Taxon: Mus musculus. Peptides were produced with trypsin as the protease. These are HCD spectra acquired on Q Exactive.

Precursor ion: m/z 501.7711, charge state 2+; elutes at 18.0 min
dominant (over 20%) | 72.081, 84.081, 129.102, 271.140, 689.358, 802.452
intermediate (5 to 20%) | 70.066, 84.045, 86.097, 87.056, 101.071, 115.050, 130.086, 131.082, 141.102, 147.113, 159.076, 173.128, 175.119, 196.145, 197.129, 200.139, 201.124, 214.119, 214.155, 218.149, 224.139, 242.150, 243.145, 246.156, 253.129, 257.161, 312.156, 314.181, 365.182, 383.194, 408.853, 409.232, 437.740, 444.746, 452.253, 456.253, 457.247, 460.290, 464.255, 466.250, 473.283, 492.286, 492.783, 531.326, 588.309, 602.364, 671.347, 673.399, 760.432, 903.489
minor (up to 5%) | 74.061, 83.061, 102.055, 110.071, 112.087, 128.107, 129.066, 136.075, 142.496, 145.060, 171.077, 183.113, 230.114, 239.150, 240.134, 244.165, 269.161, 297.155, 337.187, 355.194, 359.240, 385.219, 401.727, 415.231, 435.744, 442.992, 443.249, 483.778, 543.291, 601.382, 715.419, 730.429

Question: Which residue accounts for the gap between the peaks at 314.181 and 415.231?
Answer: The gap amounts to 101.050; the matching residue is threonine (T) at residue mass 101.048.

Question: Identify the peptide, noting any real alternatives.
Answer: AK(+114.04)TDNIAR, 99%

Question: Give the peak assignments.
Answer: {"y1+": 175.119, "y2+": 246.156, "y3+": 359.240, "y4+": 473.283, "y5+": 588.309, "y6+": 689.358, "y7++": 466.250, "b2+": 314.181, "b3+": 415.231, "y4-NH3+": 456.253, "y6-H2O+": 671.347, "y7-H2O++": 457.247, "b2-NH3+": 297.155, "imm. T": 74.061, "imm. L/I": 86.097, "imm. N": 87.056, "imm. R-NH3": 112.087}

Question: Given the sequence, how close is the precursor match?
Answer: A theoretical m/z of 501.7700 puts the error at +2.2 ppm.

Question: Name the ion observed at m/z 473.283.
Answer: You are looking at y4+ at m/z 473.283, which corresponds to the last 4 residues (NIAR), charge 1+.

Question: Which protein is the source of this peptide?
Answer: Protein FAM98B (Fam98b, Q80VD1), residues 244 to 251.